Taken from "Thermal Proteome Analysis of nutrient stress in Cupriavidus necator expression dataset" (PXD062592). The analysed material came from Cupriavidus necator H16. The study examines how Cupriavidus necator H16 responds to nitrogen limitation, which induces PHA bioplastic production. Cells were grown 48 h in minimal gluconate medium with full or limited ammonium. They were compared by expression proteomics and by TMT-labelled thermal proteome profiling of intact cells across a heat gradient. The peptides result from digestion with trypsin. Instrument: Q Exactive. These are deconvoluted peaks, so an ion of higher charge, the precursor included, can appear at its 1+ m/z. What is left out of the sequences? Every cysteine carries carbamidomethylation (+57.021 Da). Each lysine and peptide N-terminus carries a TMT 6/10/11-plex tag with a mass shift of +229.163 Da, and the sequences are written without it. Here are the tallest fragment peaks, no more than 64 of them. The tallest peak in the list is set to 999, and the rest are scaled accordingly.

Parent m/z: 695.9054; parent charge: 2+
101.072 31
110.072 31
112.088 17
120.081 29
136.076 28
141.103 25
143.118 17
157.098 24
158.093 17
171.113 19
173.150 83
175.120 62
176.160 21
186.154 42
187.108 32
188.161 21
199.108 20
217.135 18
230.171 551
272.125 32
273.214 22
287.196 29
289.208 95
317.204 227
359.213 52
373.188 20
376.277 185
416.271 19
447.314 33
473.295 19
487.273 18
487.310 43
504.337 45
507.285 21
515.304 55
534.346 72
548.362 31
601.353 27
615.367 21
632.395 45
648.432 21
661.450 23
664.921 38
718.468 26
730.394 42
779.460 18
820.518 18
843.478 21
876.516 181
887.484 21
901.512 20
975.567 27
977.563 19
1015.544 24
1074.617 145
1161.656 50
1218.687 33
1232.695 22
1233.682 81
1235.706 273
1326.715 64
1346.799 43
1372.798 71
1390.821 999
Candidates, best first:
1. SPTPFQQK (prob. 0.99)
Modified residues: only the fixed ones | Elemental formula: C58[13C]8H105N13[15N]2O17 | Theoretical neutral mass: 1389.8022 Da | Share of listed intensity explained: 61% | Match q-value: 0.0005 | Species: Cupriavidus necator | Neutral mass: 1389.796 Da | Order not fixed by the main ion series: none
Interpreted peaks: 101.072 Q immonium; 120.081 F immonium; 230.171 cleaved tag; 289.208 a1; 317.204 b1; 373.188 int(PFQ); 376.277 y1; 487.310 a3; 504.337 y2; 515.304 b3; 615.367 y3-NH3; 632.395 y3; 779.460 y4; 876.516 y5; 887.484 b6; 977.563 y6; 1015.544 b7; 1074.617 y7; 1390.821 parent